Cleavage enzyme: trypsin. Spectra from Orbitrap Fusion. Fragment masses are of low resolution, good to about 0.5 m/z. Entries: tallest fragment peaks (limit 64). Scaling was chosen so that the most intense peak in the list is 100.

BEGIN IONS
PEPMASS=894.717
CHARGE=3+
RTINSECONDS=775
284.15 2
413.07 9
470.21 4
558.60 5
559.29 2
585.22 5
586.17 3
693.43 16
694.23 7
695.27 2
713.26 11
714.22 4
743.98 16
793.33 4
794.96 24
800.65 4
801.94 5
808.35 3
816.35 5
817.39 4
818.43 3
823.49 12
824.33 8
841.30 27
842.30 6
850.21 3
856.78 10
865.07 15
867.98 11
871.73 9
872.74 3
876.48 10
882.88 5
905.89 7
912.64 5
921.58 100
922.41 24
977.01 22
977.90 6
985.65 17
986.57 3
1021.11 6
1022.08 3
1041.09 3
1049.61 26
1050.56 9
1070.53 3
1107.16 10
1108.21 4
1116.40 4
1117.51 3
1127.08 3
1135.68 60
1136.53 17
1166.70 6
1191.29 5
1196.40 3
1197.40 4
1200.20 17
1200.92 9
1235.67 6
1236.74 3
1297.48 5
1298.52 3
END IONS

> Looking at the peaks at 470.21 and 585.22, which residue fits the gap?
They sit 115.01 apart, and that matches aspartate (D) (residue mass 115.03).

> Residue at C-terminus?
Arginine, i.e. R.

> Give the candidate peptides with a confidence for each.
DPAEGDGAQPEETPGDGDKPEETQGR (prob. 0.99)

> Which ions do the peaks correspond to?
[(284.15, "b3"), (413.07, "b4"), (470.21, "b5"), (585.22, "b6"), (693.43, "y13++"), (713.26, "b8"), (714.22, "b8 isotope"), (743.98, "y14++"), (808.35, "y15++"), (816.35, "y7"), (841.30, "b9"), (842.30, "b9 isotope"), (856.78, "y25+++"), (921.58, "y17++"), (985.65, "y18++"), (1021.11, "y19++"), (1049.61, "y20++"), (1107.16, "y21++"), (1116.40, "y10"), (1117.51, "y10 isotope"), (1135.68, "y22++"), (1196.40, "b12"), (1200.20, "y23++"), (1235.67, "y24++"), (1297.48, "b13"), (1298.52, "b13 isotope")]

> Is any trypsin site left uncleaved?
Missed cleavages: none.

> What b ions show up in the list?
b3, b4, b5, b6, b8, b9, b12 and b13.